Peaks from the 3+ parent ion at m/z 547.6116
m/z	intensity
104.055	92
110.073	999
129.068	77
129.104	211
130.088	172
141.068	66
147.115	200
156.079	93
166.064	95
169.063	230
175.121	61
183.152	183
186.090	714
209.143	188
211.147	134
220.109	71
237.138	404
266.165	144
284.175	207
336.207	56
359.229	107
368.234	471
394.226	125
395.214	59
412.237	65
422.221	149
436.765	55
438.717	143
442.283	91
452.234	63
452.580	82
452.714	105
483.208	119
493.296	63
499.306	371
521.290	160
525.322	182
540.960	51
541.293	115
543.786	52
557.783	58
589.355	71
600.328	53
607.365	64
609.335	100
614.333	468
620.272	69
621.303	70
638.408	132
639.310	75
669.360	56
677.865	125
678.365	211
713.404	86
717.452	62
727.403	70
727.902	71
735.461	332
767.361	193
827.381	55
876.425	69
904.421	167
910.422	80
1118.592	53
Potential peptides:
  VHSVESMGTVDGPGIR [fairly high, 90%]
Modifications: none
Precursor mass error: +8.6 ppm
Matched intensity: 30%
Backbone bonds with an ion: 7 of 15
From protein: Pyruvate formate-lyase-activating enzyme (pflA, A0A1D2L398)
Organism: Brochothrix thermosphacta
Peak annotations: 104.055 (immonium M), 110.073 (immonium H), 175.121 (y1), 209.143 (a2), 237.138 (b2), 442.283 (y4), 499.306 (y5), 614.333 (y6), 621.303 (b6-H2O), 713.404 (y7), 827.381 (b8), 910.422 (b9-H2O)

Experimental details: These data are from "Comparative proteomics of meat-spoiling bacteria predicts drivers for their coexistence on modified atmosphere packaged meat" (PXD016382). The sample: material: bacterial cells; medium: meat simulation medium; time: exponential growth phase. Proteins were proteolysed with trypsin. Recorded with HCD fragmentation (instrument: Q Exactive HF-X).